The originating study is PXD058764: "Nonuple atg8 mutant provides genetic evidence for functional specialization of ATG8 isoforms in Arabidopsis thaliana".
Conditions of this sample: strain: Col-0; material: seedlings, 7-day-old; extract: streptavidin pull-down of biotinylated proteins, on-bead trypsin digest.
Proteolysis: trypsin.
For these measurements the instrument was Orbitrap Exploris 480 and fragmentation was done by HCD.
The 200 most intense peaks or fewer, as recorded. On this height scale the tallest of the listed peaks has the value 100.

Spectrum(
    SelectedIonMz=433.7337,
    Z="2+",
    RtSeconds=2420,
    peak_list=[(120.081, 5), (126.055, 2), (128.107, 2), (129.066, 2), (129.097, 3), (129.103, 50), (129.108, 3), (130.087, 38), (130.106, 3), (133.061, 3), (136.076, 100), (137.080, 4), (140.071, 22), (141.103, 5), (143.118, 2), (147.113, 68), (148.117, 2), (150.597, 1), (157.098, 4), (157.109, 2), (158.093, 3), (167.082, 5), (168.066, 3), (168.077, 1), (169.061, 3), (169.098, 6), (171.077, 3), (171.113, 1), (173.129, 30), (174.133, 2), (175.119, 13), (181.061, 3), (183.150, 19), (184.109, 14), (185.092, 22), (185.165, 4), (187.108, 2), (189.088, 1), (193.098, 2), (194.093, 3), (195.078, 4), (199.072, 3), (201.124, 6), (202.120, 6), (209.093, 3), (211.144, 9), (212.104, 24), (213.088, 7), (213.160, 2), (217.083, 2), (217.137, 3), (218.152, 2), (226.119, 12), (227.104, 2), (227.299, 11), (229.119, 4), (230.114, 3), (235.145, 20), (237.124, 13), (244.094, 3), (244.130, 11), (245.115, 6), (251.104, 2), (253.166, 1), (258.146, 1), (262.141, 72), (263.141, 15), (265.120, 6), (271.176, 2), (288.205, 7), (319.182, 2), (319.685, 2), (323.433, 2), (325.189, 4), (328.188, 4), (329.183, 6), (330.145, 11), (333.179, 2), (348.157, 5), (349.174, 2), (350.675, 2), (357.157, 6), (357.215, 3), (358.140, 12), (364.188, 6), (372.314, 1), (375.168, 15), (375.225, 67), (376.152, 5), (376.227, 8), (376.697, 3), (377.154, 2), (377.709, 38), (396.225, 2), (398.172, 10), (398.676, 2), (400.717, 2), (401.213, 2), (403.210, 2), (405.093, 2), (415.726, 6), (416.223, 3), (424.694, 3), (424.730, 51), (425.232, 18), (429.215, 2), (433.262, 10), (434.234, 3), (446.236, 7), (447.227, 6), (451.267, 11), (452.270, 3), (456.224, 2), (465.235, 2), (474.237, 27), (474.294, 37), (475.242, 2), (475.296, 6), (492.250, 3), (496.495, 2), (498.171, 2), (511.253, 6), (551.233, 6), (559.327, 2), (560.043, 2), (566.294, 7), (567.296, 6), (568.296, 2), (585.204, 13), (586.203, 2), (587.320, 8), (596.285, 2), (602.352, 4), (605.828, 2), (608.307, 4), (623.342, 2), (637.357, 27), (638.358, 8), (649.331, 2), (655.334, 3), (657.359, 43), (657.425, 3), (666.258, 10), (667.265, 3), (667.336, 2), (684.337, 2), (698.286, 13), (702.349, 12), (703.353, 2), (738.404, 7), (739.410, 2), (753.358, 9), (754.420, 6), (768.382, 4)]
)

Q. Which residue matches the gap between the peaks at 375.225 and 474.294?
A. Difference 99.069, in line with valine (V) (residue mass 99.068).

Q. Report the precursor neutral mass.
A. The expression (m/z − 1.00728) × 2 evaluates to 865.453 Da.

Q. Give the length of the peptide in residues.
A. 7 residues in total.

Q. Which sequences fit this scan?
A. QTYVLDK
Assignment confidence: high

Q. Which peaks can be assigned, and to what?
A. 136.076 (Imm-Y), 262.141 (y2), 147.113 (y1), 375.225 (y3), 424.730 (precursor-H2O++), 129.103 (y1-H2O), 130.087 (y1-NH3), 474.294 (y4), 474.237 (b4-H2O), 637.357 (y5), 212.104 (b2-H2O), 235.145 (internal YV-CO), 425.232 (precursor-H2O++ M+1), 375.168 (b3-H2O), 263.141 (internal YV), 237.124 (internal TY-CO), 702.349 (b6-H2O), 244.130 (y2-H2O), 638.358 (y5 M+1), 587.320 (b5-H2O), 376.227 (internal YVL), 738.404 (y6), 213.088 (b2-NH3), 265.120 (internal TY), 245.115 (y2-NH3), 201.124 (internal LD-CO), 202.120 (a2), 475.296 (y4 M+1), 364.188 (internal TYV), 376.152 (b3-NH3), 137.080 (Imm-Y M+1), 229.119 (internal LD), 328.188 (internal VLD), 185.165 (internal VL-CO), 230.114 (b2), 492.250 (b4), 357.215 (y3-H2O), 130.106 (y1-H2O M+1), 703.353 (b6-H2O M+1), 213.160 (internal VL), 475.242 (b4-H2O M+1), 319.182 (y5++), 148.117 (y1 M+1), 319.685 (y5++ M+1), 377.154 (b3-NH3 M+1), 739.410 (y6 M+1)

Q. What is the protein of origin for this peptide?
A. Peroxiredoxin Q, chloroplastic (PRXQ, Q9LU86), residues 182 to 188 (other genes whose proteins hold it: 2).

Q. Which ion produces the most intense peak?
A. The identity of the m/z 136.076 peak is Imm-Y: the immonium ion of tyrosine.